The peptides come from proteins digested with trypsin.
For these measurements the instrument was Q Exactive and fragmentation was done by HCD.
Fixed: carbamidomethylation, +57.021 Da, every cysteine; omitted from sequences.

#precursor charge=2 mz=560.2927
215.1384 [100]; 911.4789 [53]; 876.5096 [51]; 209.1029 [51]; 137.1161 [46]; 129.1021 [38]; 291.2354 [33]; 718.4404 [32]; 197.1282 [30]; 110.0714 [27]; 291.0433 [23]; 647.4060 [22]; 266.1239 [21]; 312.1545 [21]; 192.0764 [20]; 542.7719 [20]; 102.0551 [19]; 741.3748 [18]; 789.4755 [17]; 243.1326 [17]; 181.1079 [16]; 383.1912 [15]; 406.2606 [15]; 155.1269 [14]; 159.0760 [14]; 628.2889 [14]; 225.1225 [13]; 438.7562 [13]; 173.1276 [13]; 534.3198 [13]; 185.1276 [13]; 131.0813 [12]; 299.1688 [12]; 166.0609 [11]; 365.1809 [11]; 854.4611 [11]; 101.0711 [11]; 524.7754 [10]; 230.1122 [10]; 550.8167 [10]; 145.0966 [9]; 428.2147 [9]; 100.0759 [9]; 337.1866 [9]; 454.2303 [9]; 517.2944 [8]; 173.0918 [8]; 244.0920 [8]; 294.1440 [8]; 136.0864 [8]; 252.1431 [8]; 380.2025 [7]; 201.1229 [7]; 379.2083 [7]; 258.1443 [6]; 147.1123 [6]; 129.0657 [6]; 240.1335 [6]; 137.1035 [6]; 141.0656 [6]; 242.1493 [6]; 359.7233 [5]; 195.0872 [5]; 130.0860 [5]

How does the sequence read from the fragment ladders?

The neutral mass is 1118.571 Da for the 2+ precursor at m/z 560.2927.

Reading the y ions from the C-terminus, with water plus a proton (19.018) as the start:
y1 185.1276: +166.1098 = R(+10.01)
y2 299.1688: +114.0412 = N
y3 428.2147: +129.0459 = E
y5 628.2889: +200.0742 = tentatively A + E, order unknown
y6 741.3748: +113.0859 = L/I
y7 854.4611: +113.0863 = L/I
y8 911.4789: +57.0178 = G
Intact peptide (MH+) less the final y ion: 208.10 = tentatively A + H, order unknown

The b series is read from the N-terminus and starts from a proton (1.007):
b2 209.1029: +208.0956 = tentatively A + H, order unknown
b3 266.1239: +57.0210 = G
b4 379.2083: +113.0844 = L/I

Reading, N- to C-terminus: <208.0956>GLL<200.0742>ENR(+10) (unresolved stretches are given as masses). Read L as L or I.

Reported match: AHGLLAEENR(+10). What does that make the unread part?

AH accounts for the 208.0956 gap (calc. 208.096).
AE accounts for the 200.0742 gap (calc. 200.080).
The whole peptide comes to 1118.571 Da, against 1118.571 measured.

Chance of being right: 99%
Explained peaks: 185.1276 (y1); 299.1688 (y2); 428.2147 (y3); 628.2889 (y5); 741.3748 (y6); 854.4611 (y7); 911.4789 (y8); 524.7754 (y9 2+); 209.1029 (b2); 266.1239 (b3); 379.2083 (b4); 181.1079 (a2); 102.0551 (Imm-E); 110.0714 (Imm-H)